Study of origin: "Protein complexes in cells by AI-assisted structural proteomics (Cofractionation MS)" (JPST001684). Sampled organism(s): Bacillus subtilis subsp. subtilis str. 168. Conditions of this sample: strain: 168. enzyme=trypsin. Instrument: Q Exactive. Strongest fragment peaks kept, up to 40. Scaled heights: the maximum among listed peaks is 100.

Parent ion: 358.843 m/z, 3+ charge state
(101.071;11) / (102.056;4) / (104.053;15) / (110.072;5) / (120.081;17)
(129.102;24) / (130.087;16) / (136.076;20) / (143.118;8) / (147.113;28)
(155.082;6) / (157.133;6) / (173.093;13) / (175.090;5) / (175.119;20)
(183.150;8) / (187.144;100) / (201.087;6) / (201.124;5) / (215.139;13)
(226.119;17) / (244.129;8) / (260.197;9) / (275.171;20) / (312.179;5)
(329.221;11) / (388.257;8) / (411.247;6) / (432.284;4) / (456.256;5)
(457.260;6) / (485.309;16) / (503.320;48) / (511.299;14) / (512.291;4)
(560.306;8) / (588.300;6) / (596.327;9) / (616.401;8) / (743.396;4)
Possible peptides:
1. MAEFGQVHR | 0.99
Modified residues: none; Calculated monoisotopic mass: 1073.5076 Da; Matched intensity: 19%; Backbone bonds with an ion: 5 of 8; Source protein: Threonine--tRNA ligase 2 (thrZ, P18256); Organism: Bacillus subtilis; Measured neutral mass: 1073.507 Da; Order not fixed by the main ion series: M1-E3, G5-Q6
Assignments:
175.119	y(1)
120.081	imm. F
104.053	imm. M
101.071	imm. Q
596.327	y(5)
411.247	y(3)
175.090	a(2)
312.179	y(2)
110.072	imm. H
743.396	y(6)
102.056	imm. E